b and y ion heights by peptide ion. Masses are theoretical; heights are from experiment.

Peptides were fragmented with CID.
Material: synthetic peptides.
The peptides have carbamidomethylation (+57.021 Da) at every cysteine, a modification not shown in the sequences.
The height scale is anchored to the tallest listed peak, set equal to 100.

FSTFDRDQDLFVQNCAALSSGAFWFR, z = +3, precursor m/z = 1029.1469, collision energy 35
957.458,100 "y8"
1070.542,55 "y9"
783.394,54 "y6"
870.426,46 "y7"
1289.587,44 "b23 2+"
1008.449,39 "b17 2+"
1216.053,32 "b22 2+"
1109.031,31 "y19 2+"
1225.548,31 "b10"
655.335,30 "y4"
1141.579,29 "y10"
1382.627,27 "b24 2+"
1064.991,26 "b18 2+"
1152.024,26 "b20 2+"
1372.617,26 "b11"
972.931,25 "b16 2+"
508.267,24 "y3"
937.412,23 "b15 2+"
1112.464,22 "b9"
1212.616,22 "y11"
1471.685,19 "b12"
857.412,17 "y15 2+"
726.372,16 "y5"
1486.690,12 "y13"
997.437,11 "b8"
686.827,9 "y12 2+"
807.878,8 "y14 2+"
1180.534,8 "b21 2+"
322.187,7 "y2"
736.346,7 "b12 2+"
800.376,7 "b13 2+"
1614.748,7 "y14"
869.379,6 "b7"
987.488,6 "y17 2+"
930.946,5 "y16 2+"
1244.595,4 "y21 2+"
1375.643,4 "y23 2+"
1599.744,4 "b13"
613.278,3 "b10 2+"
754.352,3 "b6"
1166.544,3 "y20 2+"
1456.161,3 "b25 2+"
1469.682,3 "y25 2+"
1713.787,3 "b14"
556.736,2 "b9 2+"
606.812,2 "y11 2+"
743.848,2 "y13 2+"
1045.002,2 "y18 2+"
1302.108,2 "y22 2+"
483.224,1 "b4"
1426.167,1 "y24 2+"

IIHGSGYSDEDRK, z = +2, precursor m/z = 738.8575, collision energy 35
625.773,100 "y11 2+"
1113.481,32 "y10"
547.283,16 "y4"
364.234,14 "b3"
930.432,13 "b9"
1174.501,12 "b11"
969.427,11 "y8"
1056.459,11 "y9"
303.214,9 "y2"
665.805,6 "b12 2+"
682.315,6 "y12 2+"
1250.540,6 "y11"
418.241,5 "y3"
728.373,5 "b7"
749.342,5 "y6"
912.406,5 "y7"
1059.474,5 "b10"
508.288,4 "b5"
557.244,4 "y10 2+"
662.310,4 "y5"
421.256,3 "b4"
565.309,3 "b6"
528.733,2 "y9 2+"
815.405,2 "b8"
530.241,1 "b10 2+"

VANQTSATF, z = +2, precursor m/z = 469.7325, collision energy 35
166.086,100 "y1"
773.379,55 "b8"
267.134,43 "y2"
425.203,40 "y4"
514.262,40 "b5"
338.171,24 "y3"
413.214,24 "b4"
526.251,24 "y5"
672.331,24 "b7"
601.294,21 "b6"
654.309,10 "y6"
171.113,7 "b2"

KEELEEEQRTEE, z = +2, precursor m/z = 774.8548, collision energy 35
701.328,100 "b11 2+"
920.396,61 "y7"
1049.438,54 "y8"
1291.565,45 "y10"
662.310,44 "y5"
1162.522,42 "y9"
1420.607,39 "y11"
791.353,36 "y6"
887.399,24 "b7"
534.252,23 "y4"
710.807,22 "y11 2+"
636.807,18 "b10 2+"
629.314,16 "b5"
586.283,15 "b9 2+"
758.357,15 "b6"
1015.458,13 "b8"
1171.559,8 "b9"
258.145,7 "b2"
500.271,7 "b4"
387.187,6 "b3"
1272.607,3 "b10"
646.286,2 "y10 2+"
378.151,1 "y3"

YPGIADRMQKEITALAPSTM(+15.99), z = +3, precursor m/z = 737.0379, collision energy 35
879.964,100 "b16 2+"
844.445,30 "b15 2+"
451.186,22 "y4"
1022.530,21 "b19 2+"
1023.522,12 "y19 2+"
972.006,11 "b18 2+"
522.223,9 "y5"
928.490,7 "b17 2+"
974.995,7 "y18 2+"
787.903,6 "b14 2+"
718.860,3 "y13 2+"
889.942,3 "y16 2+"
267.101,2 "y2"
318.145,2 "b3"
589.310,2 "y11 2+"
645.319,2 "b11 2+"
701.861,2 "b12 2+"
706.344,2 "y7"
752.385,2 "b13 2+"
1032.493,2 "b9"
431.229,1 "b4"
635.307,1 "y6"
653.340,1 "y12 2+"
807.392,1 "y8"
854.424,1 "y15 2+"

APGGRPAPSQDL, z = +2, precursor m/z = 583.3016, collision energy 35
517.754,100 "b11 2+"
607.331,36 "b7"
559.272,31 "y5"
547.783,28 "y11 2+"
460.241,21 "b10 2+"
439.241,15 "b5"
727.362,13 "y7"
997.506,13 "y10"
919.474,12 "b10"
791.416,7 "b9"
247.129,4 "y2"
536.294,4 "b6"
704.384,4 "b8"
375.187,2 "y3"
396.212,2 "b9 2+"
442.235,2 "y8 2+"
462.219,2 "y4"
499.257,2 "y10 2+"
940.485,2 "y9"
1034.501,2 "b11"

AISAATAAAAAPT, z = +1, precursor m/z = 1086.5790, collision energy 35
870.468,100 "b11"
799.431,32 "b10"
728.394,8 "b9"
657.357,3 "b8"
967.521,2 "b12"

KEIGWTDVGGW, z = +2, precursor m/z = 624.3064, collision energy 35
614.330,100 "b5"
929.473,55 "b8"
634.283,49 "y6"
1043.516,39 "b10"
986.494,26 "b9"
319.140,24 "y3"
205.097,23 "y1"
877.384,21 "y8"
715.377,19 "b6"
418.208,17 "y4"
830.404,17 "b7"
371.229,16 "b3"
533.235,16 "y5"
262.119,15 "y2"
990.468,13 "y9"
522.261,8 "b10 2+"
820.362,6 "y7"
428.250,5 "b4"
258.145,4 "b2"
493.751,2 "b9 2+"

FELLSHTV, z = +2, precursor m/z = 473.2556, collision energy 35
669.393,100 "y6"
277.118,74 "b2"
556.309,35 "y5"
390.202,28 "b3"
443.225,26 "y4"
503.286,10 "b4"
414.716,9 "b7 2+"
356.193,6 "y3"
727.377,4 "b6"
219.134,3 "y2"
335.200,2 "y6 2+"
798.436,2 "y7"
828.425,2 "b7"
590.318,1 "b5"

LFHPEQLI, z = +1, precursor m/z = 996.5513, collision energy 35
865.457,100 "b7"
599.340,45 "y5"
736.399,27 "y6"
752.373,25 "b6"
398.219,13 "b3"
624.314,7 "b5"
883.467,7 "y7"
373.245,2 "y3"
502.287,1 "y4"

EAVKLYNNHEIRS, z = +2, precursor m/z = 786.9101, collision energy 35
1032.486,100 "y8"
1145.570,67 "y9"
637.336,59 "y10 2+"
869.422,39 "y7"
375.235,29 "y3"
734.389,29 "b12 2+"
686.870,26 "y11 2+"
755.379,24 "y6"
641.337,20 "y5"
722.389,18 "y12 2+"
1198.585,18 "b10"
504.278,15 "y4"
541.334,15 "b5"
1273.665,12 "y10"
573.289,10 "y9 2+"
428.250,9 "b4"
704.398,9 "b6"
1069.542,9 "b9"
535.275,7 "b9 2+"
1311.669,7 "b11"
409.724,6 "b7 2+"
262.151,5 "y2"
300.155,5 "b3"
599.796,5 "b10 2+"
818.441,4 "b7"
932.484,4 "b8"
352.703,2 "b6 2+"
378.193,2 "y6 2+"
466.745,2 "b8 2+"
516.747,2 "y8 2+"
656.338,2 "b11 2+"

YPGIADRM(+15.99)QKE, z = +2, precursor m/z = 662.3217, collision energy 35
588.795,100 "b10 2+"
532.264,60 "y9 2+"
580.790,47 "y10 2+"
893.415,35 "y7"
707.350,31 "y5"
617.293,24 "b6"
1063.520,18 "y9"
822.377,13 "y6"
431.229,11 "b4"
1048.488,11 "b9"
318.145,9 "b3"
261.123,5 "b2"
276.155,5 "y2"
404.214,5 "y3"
502.266,4 "b5"
503.753,4 "y8 2+"
524.748,4 "b9 2+"
773.394,4 "b7"
920.429,4 "b8"
1006.499,4 "y8"
387.201,2 "b7 2+"
447.211,2 "y7 2+"
551.249,2 "y4"